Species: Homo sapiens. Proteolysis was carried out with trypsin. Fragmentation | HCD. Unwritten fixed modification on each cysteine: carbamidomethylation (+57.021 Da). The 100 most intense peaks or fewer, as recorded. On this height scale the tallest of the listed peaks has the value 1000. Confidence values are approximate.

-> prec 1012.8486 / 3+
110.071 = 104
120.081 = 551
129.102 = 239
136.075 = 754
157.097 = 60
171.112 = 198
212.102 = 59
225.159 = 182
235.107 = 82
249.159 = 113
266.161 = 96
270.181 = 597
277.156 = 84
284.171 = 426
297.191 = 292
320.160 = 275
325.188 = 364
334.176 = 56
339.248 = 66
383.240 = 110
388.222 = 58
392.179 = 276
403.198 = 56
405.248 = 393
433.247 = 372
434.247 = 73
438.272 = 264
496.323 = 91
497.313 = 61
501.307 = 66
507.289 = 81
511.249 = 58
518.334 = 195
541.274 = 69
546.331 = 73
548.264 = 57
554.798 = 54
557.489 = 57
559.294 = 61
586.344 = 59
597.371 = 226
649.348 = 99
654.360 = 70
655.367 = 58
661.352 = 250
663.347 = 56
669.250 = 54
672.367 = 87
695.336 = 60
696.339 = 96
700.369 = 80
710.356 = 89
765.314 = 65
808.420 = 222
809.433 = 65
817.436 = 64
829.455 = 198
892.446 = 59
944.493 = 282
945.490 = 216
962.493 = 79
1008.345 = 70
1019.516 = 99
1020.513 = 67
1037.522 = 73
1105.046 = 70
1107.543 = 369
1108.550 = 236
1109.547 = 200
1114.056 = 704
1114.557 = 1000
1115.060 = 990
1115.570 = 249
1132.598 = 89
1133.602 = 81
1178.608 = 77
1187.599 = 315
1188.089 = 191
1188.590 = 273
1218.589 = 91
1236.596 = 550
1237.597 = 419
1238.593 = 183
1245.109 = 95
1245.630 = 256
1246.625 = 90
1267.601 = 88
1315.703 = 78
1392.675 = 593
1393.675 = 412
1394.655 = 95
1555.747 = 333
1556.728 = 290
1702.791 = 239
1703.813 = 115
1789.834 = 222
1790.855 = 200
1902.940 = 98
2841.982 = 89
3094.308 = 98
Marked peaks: 284.171 = y2 +HK | 383.240 = y3 +V | 496.323 = y4 +L | 597.371 = y5 +T | 1394.655 = y12 | 171.112 = b2 +LG | 270.181 = b3 +V | 433.247 = b4 +Y | 546.331 = b5 +I | 661.352 = b6 +D | 808.420 = b7 +F | 962.493 = b9 +PG | 1019.516 = b10 +G | 1132.598 = b11 +I | 129.102 = y1-H2O | 266.161 = y2-H2O | 944.493 = b9-H2O | 405.248 = a4 | 518.334 = a5 | 212.102 = internal PGG | 320.160 = internal GVY | 325.188 = internal PGGI | 392.179 = internal YID | 438.272 = internal PGGIL | 110.071 = imm H | 120.081 = imm F | 136.075 = imm Y | 434.247 = b4 isotope | 945.490 = b9-H2O isotope | 1020.513 = b10 isotope | 1133.602 = b11 isotope
Candidate: LGVYIDFPGGILSFYGVEYDSM(+15.99)TLVHK (0.90)
Chemical formula: C143H210N30O41S | Calculated monoisotopic mass: 3035.4990 Da | Share of listed intensity explained: 37% | Backbone bonds with an ion: 14 of 26 | Protein: Tripartite motif-containing protein 16-like protein (TRIM16L, Q309B1) | Residues the ladder does not order: L1-G2, P8-G9, L12-Y15, G16-M22, H26-K27